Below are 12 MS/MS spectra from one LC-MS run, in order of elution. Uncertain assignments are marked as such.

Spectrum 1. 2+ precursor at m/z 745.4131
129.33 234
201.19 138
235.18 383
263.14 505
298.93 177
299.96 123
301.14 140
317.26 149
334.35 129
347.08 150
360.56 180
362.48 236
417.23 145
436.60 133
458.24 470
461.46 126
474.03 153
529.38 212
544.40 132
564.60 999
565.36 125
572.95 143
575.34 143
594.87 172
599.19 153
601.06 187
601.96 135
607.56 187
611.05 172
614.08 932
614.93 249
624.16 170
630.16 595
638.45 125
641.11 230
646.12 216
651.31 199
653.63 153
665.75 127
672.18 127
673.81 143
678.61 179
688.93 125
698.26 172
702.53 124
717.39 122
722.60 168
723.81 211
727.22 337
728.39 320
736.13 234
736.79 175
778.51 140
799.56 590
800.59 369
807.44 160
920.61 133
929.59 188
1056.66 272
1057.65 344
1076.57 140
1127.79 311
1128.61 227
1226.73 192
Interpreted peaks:
702.53	y6
799.56	y7 +P
1056.66	y10 +GAE
1127.79	y11 +A
564.60	y11(2+)
1226.73	y12 +V
614.08	y12(2+)
263.14	b2 +YV
607.56	b12(2+)
235.18	a2
334.35	a3
736.13	p-18(2+)
800.59	y7+i
1128.61	y11+i
Suggested sequence: YVVAGAEPVKQATR at M+1
Chance of being right: 98%

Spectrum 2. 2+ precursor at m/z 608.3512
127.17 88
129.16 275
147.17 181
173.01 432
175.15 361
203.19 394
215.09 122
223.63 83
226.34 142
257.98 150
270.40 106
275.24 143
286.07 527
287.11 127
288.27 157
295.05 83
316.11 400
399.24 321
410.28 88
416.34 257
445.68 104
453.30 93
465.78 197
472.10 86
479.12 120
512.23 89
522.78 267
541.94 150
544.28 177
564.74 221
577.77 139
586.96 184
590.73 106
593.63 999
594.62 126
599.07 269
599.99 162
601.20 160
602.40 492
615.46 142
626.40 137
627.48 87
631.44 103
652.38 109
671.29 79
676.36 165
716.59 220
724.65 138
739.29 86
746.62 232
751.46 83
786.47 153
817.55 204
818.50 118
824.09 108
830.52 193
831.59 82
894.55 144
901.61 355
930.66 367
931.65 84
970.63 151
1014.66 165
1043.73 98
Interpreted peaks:
147.17	y1 +K
275.24	y2 +K
631.44	y5 +DKL
316.11	y5(2+)
746.62	y6 +D
817.55	y7 +A
930.66	y8 +L
1043.73	y9 +I
173.01	b1 +(carb)-E
286.07	b2 +I
399.24	b3 +L
129.16	y1-18
818.50	y7+i
931.65	y8+i
Suggested sequence: (carb)-EILADDKLKK
Chance of being right: 90%

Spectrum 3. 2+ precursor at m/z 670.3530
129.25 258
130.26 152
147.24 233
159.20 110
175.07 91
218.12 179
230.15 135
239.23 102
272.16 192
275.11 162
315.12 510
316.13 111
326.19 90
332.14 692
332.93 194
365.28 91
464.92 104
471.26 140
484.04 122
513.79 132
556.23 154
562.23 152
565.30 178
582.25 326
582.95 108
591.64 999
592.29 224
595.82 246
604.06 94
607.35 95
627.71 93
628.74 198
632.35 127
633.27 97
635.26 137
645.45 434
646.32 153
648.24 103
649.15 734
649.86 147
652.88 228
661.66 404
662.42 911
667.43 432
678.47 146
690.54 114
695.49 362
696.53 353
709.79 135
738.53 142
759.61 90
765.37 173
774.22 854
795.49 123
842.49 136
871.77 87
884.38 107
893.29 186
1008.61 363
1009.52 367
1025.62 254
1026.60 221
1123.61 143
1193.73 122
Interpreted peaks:
147.24	y1 +K
218.12	y2 +A
275.11	y3 +G
332.14	y4 +G
645.45	y7 +PTD
464.92	y10(2+) +AVL
1025.62	y11 +P
591.64	y12(2+) +R
159.20	b1 +(carb)-D
315.12	b2 +R
582.25	b5 +PAV
695.49	b6 +L
1008.61	b9 +PTD
1193.73	b12 +GGA
129.25	y1-18
565.30	b5-17
678.47	b6-17
661.66	p-18(2+)
646.32	y7+i
Suggested sequence: (carb)-DRPAVLPTDGGAK
Chance of being right: 55%

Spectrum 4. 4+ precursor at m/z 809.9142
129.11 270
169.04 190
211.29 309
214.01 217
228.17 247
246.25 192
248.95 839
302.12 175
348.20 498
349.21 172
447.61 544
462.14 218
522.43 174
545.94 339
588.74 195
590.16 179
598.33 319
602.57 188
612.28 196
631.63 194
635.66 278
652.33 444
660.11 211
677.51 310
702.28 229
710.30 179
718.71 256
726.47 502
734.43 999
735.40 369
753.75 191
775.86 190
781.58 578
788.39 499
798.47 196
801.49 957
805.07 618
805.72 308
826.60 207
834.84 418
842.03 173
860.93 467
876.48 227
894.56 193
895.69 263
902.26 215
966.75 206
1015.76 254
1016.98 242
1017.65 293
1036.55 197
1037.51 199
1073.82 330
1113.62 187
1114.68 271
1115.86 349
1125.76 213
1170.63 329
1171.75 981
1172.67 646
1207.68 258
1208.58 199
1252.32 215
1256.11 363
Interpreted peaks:
246.25	y2 +AR
522.43	y4 +FE
734.43	y6 +PD
876.48	y8 +AA
1036.55	y9 +C(cam)
902.26	y17(2+)
1073.82	y20(2+) +LDD
1171.75	y22(2+) +PV
781.58	y22(3+)
1256.11	y24(2+) +PA
228.17	b2 +AR
598.33	b6
726.47	b7 +K
894.56	b9 +PA
545.94	b11(2+) +PV
602.57	b12(2+) +L
660.11	b13(2+) +D
860.93	b17(2+)
834.84	b25(3+)
735.40	y6+i
Suggested sequence: ARPAAMKPAPVLDDTGKPIVGNC(cam)AAPDFEAR at M+1
Chance of being right: 90%
Other possibilities: ARPAAMKPAPVLDDTGKPIVGN(deam)C(cam)AAPDFEAR (10%)
A deamidated peptide is hard to tell from a heavier isotope of the unmodified one.

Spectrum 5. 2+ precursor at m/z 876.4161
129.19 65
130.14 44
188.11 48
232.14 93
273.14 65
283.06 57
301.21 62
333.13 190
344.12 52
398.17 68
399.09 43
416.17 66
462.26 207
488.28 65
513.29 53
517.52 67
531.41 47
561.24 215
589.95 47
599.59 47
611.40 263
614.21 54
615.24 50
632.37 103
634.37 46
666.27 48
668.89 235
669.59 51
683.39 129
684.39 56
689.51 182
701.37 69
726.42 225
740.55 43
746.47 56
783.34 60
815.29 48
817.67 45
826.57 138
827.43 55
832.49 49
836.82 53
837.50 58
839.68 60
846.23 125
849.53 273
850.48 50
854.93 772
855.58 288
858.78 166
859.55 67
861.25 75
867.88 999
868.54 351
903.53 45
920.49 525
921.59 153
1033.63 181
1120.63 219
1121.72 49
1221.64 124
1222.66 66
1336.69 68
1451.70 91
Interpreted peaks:
232.14	y2 +GR
333.13	y3 +T
462.26	y4 +E
561.24	y5 +V
689.51	y6 +K
849.53	y7 +C(cam)
920.49	y8 +A
1033.63	y9 +I
517.52	y9(2+)
1120.63	y10 +S
1221.64	y11 +T
611.40	y11(2+)
1336.69	y12 +D
668.89	y12(2+)
1451.70	y13 +D
726.42	y13(2+)
826.57	y15(2+) +SL
188.11	b2 +(carb)-GS
301.21	b3 +L
416.17	b4 +D
632.37	b6 +DT
283.06	b3-18
398.17	b4-18
513.29	b5-18
614.21	b6-18
701.37	b7-18
273.14	a3
867.88	p-18(2+)
850.48	y7+i
921.59	y8+i
1121.72	y10+i
1222.66	y11+i
Suggested sequence: (carb)-GSLDDTSIAC(cam)KVETGR
Chance of being right: 55%

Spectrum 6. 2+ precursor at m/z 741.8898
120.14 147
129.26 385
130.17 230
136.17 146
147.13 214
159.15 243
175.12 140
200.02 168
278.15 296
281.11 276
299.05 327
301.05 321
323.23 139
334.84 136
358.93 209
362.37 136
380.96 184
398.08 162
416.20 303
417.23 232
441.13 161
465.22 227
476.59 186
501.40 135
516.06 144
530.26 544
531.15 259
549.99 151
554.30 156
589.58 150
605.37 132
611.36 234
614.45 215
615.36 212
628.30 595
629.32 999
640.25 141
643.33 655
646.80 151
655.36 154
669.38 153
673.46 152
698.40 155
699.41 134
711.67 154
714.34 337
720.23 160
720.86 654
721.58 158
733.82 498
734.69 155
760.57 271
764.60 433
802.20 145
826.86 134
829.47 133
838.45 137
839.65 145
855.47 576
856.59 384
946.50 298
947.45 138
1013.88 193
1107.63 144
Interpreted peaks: -
Suggested sequence: unknown

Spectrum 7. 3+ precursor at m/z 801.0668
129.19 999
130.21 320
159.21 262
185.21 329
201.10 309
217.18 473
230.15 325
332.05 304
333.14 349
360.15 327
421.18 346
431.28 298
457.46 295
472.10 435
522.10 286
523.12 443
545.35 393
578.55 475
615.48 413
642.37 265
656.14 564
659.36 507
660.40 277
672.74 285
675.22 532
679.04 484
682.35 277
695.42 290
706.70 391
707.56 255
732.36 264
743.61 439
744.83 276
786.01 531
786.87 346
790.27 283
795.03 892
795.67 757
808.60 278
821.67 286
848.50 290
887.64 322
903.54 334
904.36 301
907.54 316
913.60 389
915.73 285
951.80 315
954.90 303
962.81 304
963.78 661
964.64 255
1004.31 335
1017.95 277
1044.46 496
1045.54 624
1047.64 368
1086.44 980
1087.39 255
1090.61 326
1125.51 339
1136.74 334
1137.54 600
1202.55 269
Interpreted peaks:
913.60	y7
1044.46	y8 +M
962.81	y16(2+)
642.37	y16(3+)
1086.44	y18(2+) +FV
1136.74	y19(2+) +T
230.15	b2 +KT
679.04	b12(2+)
129.19	y1-18
457.46	y3 or y7(2+)
795.03	p-18(3+)
159.21	imm W
Suggested sequence: KTFVTTEVGQHQMWAAQYFK at M+1
Chance of being right: 70%

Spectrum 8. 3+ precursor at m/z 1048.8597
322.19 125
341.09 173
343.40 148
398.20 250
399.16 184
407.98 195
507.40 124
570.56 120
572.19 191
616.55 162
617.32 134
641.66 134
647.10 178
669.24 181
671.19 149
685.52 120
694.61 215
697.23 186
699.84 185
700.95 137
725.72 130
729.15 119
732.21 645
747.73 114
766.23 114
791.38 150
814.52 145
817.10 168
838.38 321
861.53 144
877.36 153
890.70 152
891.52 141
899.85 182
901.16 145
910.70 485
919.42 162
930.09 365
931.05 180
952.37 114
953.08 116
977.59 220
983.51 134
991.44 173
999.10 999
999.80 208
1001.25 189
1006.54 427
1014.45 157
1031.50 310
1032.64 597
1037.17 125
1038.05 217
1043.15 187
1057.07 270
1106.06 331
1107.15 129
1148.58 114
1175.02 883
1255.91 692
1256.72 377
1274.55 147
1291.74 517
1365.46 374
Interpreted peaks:
685.52	y6
343.40	y6(2+)
814.52	y7 +E
407.98	y7(2+)
699.84	y13(2+)
817.10	y15(2+) +AY
930.09	y17(2+) +PE
1106.06	y20(2+) +VDH
1255.91	y22(2+) +YH
1148.58	b11
1001.25	b19(2+)
953.08	b27(3+)
398.20	b5-18
Suggested sequence: SGATVFAYHVDHPEAYGVVTLDESGRPLR at M+1
Chance of being right: 90%

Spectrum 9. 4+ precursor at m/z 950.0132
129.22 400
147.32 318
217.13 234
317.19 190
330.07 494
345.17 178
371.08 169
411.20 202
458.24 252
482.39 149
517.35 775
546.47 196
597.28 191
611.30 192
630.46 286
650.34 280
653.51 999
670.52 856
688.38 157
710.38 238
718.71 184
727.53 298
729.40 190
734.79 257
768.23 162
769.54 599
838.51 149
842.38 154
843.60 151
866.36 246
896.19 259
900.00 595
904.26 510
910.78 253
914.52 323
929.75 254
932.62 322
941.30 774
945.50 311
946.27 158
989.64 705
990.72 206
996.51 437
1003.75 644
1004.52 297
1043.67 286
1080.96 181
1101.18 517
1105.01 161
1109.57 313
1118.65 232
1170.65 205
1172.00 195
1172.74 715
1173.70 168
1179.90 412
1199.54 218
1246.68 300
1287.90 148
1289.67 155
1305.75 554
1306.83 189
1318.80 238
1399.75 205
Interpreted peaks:
147.32	y1 +K
838.51	y7
1109.57	y10 +GTI
1305.75	y12 +PV
653.51	y12(2+)
896.19	y17(2+)
1101.18	y22(2+)
910.78	y27(3+)
996.51	y30(3+) +AGE
1199.54	y36(3+)
932.62	b19(2+)
1003.75	b21(2+) +AA
1179.90	b36(3+)
129.22	y1-18
734.79	y22(3+) or b15(2+)
945.50	p-18(4+)
1306.83	y12+i
Suggested sequence: LSPGDKVIAGESVDVKPGNAAPIGSMPVGTIVHNVELK at M+1
Chance of being right: 85%

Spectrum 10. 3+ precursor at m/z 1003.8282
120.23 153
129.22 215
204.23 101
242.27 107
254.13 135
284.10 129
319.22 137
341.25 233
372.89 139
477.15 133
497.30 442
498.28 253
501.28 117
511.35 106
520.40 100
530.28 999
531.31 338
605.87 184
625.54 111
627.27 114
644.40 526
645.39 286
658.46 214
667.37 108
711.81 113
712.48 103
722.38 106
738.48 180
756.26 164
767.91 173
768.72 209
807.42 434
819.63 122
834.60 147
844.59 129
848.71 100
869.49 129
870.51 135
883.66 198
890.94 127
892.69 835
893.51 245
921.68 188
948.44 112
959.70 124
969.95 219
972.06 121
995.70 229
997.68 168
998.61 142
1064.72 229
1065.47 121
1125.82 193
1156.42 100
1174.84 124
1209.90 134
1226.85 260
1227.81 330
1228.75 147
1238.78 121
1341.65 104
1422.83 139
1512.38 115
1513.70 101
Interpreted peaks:
204.23	y2 +GK
319.22	y3 +D
530.28	y5 +PN
644.40	y6 +N
807.42	y7 +Y
1064.72	y10 +GSL
892.69	y17(2+)
242.27	b2 +KL
341.25	b3 +V
497.30	b5 +GV
625.54	b6 +Q
738.48	b7 +I
869.49	b8 +M
997.68	b9 +Q
1125.82	b11 +AG
1226.85	b12 +T
129.22	y1-18
627.27	y6-17
883.66	y17-18(2+)
1174.84	b23-18(2+)
120.23	imm F
531.31	y5+i
645.39	y6+i
Suggested sequence: KLVGVQIMQAGTPSSN(deam)GFEGSLYNPNDGK
Chance of being right: 30%

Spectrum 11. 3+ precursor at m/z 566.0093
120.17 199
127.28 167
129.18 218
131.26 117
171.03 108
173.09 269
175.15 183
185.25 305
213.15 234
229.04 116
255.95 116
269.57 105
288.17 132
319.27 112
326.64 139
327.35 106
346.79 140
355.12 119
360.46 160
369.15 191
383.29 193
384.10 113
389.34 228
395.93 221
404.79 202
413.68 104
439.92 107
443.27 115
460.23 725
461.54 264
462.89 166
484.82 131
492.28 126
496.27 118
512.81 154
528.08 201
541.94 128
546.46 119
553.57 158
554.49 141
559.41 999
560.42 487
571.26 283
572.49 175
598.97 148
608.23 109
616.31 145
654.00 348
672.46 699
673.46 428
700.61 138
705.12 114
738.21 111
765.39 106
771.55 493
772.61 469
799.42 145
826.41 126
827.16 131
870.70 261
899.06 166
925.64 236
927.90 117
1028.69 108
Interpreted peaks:
175.15	y1 +R
288.17	y2 +I
389.34	y3 +T
460.23	y4 +A
559.41	y5 +V
672.46	y6 +I
771.55	y7 +V
870.70	y8 +V
1028.69	y10 +SA
571.26	b5
826.41	b8 +PSA
413.68	b8(2+)
925.64	b9 +V
512.81	b10(2+) +V
705.12	b14(2+)
443.27	y4-17
213.15	b2-17
383.29	b4-17
560.42	y5+i
Suggested sequence: QTGLK(carb)PSAVVIVATIR
Chance of being right: 85%
Other possibilities: (carb)-QTGLKPSAVVIVATIR (5%)
The fragments leave the site open.

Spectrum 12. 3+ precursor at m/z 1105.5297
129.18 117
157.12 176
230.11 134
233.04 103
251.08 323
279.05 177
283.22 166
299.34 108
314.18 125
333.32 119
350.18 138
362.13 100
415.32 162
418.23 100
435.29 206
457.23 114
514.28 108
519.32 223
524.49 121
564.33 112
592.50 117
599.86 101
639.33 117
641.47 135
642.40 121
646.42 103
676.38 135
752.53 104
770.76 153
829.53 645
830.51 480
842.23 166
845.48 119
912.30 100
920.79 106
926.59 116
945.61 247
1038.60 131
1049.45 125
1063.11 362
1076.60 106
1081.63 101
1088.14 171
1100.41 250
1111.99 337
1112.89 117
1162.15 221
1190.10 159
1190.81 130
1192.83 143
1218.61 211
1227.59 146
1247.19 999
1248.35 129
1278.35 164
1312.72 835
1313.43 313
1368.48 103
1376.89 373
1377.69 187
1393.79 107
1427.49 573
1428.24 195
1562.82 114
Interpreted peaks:
333.32	y2 +WK
519.32	y4 +GE
945.61	y8
1562.82	y14
1111.99	y20(2+)
1190.10	y22(2+) +GV
1218.61	y23(2+) +G
1247.19	y24(2+) +G
1312.72	y25(2+) +M
1376.89	y26(2+) +Q
299.34	b3 +LAN
129.18	y1-18
157.12	a2
1427.49	y27(2+) or b28(2+)
Suggested sequence: LANYTQMGGGVVVFSLDGKGPYDDPN(deam)VGEWK
Chance of being right: 75%

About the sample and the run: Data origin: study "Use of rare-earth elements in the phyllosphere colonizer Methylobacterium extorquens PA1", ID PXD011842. Source organism: Methylorubrum extorquens PA1. The sample was digested using trypsin. MS/MS on Orbitrap Fusion, fragmentation by HCD. Low-resolution MS/MS; allow 0.5 m/z on fragment masses.